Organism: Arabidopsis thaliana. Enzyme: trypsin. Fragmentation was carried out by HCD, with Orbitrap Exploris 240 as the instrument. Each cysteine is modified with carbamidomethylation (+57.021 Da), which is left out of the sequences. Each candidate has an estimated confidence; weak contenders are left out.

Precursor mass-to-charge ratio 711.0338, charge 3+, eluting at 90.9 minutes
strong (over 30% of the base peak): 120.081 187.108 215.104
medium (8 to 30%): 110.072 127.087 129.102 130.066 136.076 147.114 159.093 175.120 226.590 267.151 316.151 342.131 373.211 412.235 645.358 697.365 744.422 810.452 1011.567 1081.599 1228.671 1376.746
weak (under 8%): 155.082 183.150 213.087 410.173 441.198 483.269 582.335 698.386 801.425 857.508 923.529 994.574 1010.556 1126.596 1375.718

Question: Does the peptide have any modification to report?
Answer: None to report.

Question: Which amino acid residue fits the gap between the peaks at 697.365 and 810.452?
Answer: That is a gap of 113.087, so it matches leucine or isoleucine (L/I) (residue mass 113.084).

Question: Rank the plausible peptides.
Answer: DVTPDEVFFSALIDVAGHAK (99%)

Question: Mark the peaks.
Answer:
imm. H 110.072
imm. F 120.081
y1-H2O 129.102
y1 147.114
a2 187.108
internal PD 213.087
b2 215.104
b3 316.151
internal PDE 342.131
y4 412.235
internal PDEV 441.198
y5 483.269
y6 582.335
y7 697.365
y8 810.452
y9 923.529
y10 994.574
y11 1081.599
y12 1228.671
y13 1375.718